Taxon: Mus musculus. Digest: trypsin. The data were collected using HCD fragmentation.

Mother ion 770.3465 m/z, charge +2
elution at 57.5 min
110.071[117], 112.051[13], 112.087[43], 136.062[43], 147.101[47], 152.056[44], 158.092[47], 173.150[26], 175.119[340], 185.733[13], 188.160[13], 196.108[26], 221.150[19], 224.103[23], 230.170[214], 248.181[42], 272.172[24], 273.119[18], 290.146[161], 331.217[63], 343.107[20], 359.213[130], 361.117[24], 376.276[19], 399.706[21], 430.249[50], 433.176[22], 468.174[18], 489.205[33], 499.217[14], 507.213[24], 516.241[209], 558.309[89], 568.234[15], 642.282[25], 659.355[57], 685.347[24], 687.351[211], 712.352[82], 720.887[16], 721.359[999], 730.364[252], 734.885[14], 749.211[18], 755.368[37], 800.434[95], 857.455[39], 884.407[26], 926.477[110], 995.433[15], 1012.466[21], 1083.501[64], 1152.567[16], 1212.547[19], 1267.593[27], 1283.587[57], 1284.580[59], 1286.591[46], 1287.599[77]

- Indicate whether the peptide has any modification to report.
  Yes. Modification entry: a TMT 6/10/11-plex tag on the N-terminus and phosphorylation on S7.

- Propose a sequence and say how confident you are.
  (tmt)-EAQELGS(ph)PEDR
Certainty: 0.99
Also possible: nothing close

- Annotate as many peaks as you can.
  721.359,precursor-H3PO4^2
175.119,y1
230.170,cleaved tag
687.351,b4
516.241,y4
290.146,y2
359.213,b1
926.477,b7-H3PO4
800.434,b5
558.309,b3
1083.501,y10-H3PO4
331.217,a1
659.355,a4
430.249,b2
158.092,y1-NH3
112.087,R-NH3 immonium
857.455,b6
755.368,y7-H3PO4
1267.593,b10-H3PO4
884.407,y8-H3PO4
642.282,y6-H3PO4
1012.466,y9-H3PO4
273.119,y2-NH3
1152.567,b9-H3PO4
499.217,y4-NH3